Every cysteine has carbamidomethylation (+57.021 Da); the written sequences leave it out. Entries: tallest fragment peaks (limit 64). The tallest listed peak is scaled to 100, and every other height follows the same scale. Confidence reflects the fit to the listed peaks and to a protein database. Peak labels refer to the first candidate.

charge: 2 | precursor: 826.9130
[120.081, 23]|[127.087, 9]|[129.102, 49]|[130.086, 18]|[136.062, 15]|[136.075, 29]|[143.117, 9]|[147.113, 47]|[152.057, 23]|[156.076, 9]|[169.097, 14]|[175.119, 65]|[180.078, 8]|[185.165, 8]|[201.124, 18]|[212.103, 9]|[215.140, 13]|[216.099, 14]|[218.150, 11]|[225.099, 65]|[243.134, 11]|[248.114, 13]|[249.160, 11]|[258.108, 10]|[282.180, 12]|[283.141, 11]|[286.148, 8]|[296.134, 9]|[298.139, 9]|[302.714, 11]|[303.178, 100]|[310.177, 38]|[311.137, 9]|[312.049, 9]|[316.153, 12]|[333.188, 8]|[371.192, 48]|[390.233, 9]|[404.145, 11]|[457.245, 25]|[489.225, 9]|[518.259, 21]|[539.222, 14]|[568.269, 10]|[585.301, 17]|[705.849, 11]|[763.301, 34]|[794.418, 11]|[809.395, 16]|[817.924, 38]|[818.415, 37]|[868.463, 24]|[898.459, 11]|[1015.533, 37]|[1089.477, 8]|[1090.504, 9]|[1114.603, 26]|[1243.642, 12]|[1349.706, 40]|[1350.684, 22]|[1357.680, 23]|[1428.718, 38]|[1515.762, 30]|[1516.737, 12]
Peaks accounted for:
175.119  y1 +R
868.463  y7
1015.533  y8 +F
1114.603  y9 +V
1243.642  y10 +E
1357.680  y11 +N
1428.718  y12 +A
1515.762  y13 +S
225.099  b2 +HS
296.134  b3 +A
539.222  b5 +NE
120.081  immonium F
Peptide call: HSANEVFTEVNHLR
Confidence: 0.99
Lower-ranked matches: -
Mass error: +2.9 ppm | Backbone bonds with an ion: 8 of 13 | Protein's organism: Caenorhabditis elegans | Observed mass: 1651.811 Da

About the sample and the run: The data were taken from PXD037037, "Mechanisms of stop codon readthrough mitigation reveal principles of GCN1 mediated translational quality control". Species in the dataset: Caenorhabditis elegans and Homo sapiens. enzyme=trypsin. The instrument was Q Exactive HF, and the fragmentation method was HCD.